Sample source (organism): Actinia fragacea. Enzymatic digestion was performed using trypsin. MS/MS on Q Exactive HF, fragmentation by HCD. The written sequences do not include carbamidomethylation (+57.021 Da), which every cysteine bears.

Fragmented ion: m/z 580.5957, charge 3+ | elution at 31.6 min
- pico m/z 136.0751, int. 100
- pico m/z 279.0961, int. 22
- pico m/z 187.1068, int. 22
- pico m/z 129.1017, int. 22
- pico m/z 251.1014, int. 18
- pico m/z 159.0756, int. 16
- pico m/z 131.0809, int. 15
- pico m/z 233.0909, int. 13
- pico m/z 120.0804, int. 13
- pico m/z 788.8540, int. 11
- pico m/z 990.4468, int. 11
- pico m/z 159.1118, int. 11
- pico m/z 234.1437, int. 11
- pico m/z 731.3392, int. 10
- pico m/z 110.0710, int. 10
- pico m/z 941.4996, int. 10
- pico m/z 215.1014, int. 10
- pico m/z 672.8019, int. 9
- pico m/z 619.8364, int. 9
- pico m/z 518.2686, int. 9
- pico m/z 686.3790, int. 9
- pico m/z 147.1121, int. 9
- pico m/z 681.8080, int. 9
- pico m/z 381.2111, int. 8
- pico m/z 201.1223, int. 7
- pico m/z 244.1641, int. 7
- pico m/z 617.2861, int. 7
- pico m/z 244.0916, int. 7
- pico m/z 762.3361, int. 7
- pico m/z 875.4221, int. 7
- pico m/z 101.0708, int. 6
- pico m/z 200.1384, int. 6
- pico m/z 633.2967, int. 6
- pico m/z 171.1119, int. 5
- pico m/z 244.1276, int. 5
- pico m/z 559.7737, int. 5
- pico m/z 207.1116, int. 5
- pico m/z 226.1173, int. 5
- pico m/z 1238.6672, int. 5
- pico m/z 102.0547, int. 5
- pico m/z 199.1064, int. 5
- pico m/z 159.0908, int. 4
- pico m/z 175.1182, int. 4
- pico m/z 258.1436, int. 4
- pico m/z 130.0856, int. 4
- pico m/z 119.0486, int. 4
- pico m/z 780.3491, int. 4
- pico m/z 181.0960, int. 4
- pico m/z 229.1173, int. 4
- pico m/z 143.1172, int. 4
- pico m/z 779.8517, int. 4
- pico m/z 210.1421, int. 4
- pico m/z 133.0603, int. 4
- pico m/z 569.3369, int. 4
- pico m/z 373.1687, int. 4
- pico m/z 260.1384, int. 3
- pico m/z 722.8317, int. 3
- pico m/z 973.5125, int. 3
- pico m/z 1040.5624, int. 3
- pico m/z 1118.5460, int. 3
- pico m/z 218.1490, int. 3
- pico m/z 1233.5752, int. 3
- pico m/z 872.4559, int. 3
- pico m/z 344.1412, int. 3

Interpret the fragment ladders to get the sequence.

Precursor m/z 580.5957 at 3+ works out to 1738.765 Da neutral mass.

The y-ion series, read from the C-terminus, with a start of 19.018 (water plus a proton):
y1 147.1121: +128.0943 = K
y2 234.1437: +87.0316 = S
y3 381.2111: +147.0674 = F
y4 518.2686: +137.0575 = H
y5 633.2967: +115.0281 = D
y6 762.3361: +129.0394 = E
y7 875.4221: +113.0860 = L/I
y8 990.4468: +115.0247 = D
y9 1118.5460: +128.0992 = K
y10 1233.5752: +115.0292 = D
Last y -> MH+ (whole peptide): 506.20 = a gap (residues unknown)

The steps fix (506.20 Da)DKDLEDHFSK, where a mass stands for residues that they leave open. Read L as L or I.

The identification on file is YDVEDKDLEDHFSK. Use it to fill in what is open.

- YDVE: calculated 506.201, observed 506.20
The whole peptide comes to 1738.769 Da, against 1738.765 measured.

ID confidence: 99%
Assigned peaks: 147.1121 y1, 234.1437 y2, 381.2111 y3, 518.2686 y4, 633.2967 y5, 762.3361 y6, 875.4221 y7, 990.4468 y8, 1118.5460 y9, 559.7737 y9 2+, 1233.5752 y10, 617.2861 y10 2+, 681.8080 y11 2+, 731.3392 y12 2+, 788.8540 y13 2+, 279.0961 b2, 129.1017 y1-H2O, 130.0856 y1-NH3, 672.8019 y11-H2O 2+, 722.8317 y12-NH3 2+, 779.8517 y13-H2O 2+, 780.3491 y13-NH3 2+, 251.1014 a2, 187.1068 int(DV-CO), 201.1223 int(VE-CO), 215.1014 int(DV), 229.1173 int(VE), 244.1276 int(DK), 344.1412 int(DVE), 373.1687 int(EDK), 102.0547 E immonium, 110.0710 H immonium, 120.0804 F immonium, 136.0751 Y immonium